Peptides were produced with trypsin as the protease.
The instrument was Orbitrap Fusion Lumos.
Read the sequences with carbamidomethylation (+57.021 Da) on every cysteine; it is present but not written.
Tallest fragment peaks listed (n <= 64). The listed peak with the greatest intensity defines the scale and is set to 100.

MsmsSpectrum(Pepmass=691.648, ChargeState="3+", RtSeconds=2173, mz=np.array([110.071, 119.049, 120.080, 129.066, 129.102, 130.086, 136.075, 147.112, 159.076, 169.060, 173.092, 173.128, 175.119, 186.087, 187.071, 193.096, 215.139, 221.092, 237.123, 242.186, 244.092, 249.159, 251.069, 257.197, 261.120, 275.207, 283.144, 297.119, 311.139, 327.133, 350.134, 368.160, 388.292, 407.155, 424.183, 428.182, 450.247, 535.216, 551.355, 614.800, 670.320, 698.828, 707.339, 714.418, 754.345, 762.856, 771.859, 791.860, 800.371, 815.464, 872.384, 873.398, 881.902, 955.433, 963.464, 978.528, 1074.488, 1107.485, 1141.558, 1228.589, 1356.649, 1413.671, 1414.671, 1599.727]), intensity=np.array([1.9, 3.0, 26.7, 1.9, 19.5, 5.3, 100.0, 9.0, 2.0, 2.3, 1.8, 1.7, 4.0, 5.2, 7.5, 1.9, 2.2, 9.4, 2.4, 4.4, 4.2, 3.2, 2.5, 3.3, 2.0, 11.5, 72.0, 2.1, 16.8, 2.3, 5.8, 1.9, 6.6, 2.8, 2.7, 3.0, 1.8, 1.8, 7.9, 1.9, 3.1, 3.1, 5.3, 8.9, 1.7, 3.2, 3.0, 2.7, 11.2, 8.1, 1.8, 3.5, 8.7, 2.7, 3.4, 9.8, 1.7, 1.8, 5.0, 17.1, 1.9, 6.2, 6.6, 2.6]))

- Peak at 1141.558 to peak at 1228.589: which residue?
  Taking the difference yields 87.031, in agreement with serine (S), residue mass 87.032.

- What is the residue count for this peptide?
  A total of 16 residues.

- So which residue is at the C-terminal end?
  K, lysine.

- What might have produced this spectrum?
  YFYGEGQSM(+31.99)YTYYLKK - very likely, 90%

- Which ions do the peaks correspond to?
  147.112 y1 +K, 275.207 y2 +K, 388.292 y3 +L, 551.355 y4 +Y, 714.418 y5 +Y, 815.464 y6 +T, 978.528 y7 +Y, 1141.558 y8 +M(+31.99), 1228.589 y9 +S, 614.800 y9++, 1356.649 y10 +Q, 1413.671 y11 +G, 707.339 y11++, 771.859 y12++ +E, 1599.727 y13 +G, 800.371 y13++, 881.902 y14++ +Y, 955.433 y15++ +F, 311.139 b2 +YF, 129.102 y1-H2O, 130.086 y1-NH3, 257.197 y2-H2O, 670.320 y10-NH3++, 698.828 y11-NH3++, 762.856 y12-H2O++, 791.860 y13-NH3++, 283.144 a2, 159.076 int. GE-CO, 169.060 int. GE-H2O, 186.087 int. GQ, 187.071 int. GE, 193.096 int. YG-CO, 221.092 int. YG, 242.186 int. LK, 244.092 int. GEG, 251.069 int. SM(+31.99), 327.133 int. YY, 350.134 int. YGE, 368.160 int. FYG, 407.155 int. YGEG, 428.182 int. YTY, 120.080 F immonium, 136.075 Y immonium, 1414.671 y11 M+1

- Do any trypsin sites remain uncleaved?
  Cleavage did not occur after K15; the total is 1.

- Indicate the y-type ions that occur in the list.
  y1, y2, y3, y4, y5, y6, y7, y8, y9, y10, y11, y12, y13, y14 and y15.

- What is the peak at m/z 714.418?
  It is y5 at m/z 714.418: the last 5 residues (YYLKK), charge 1+.

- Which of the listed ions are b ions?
  b2.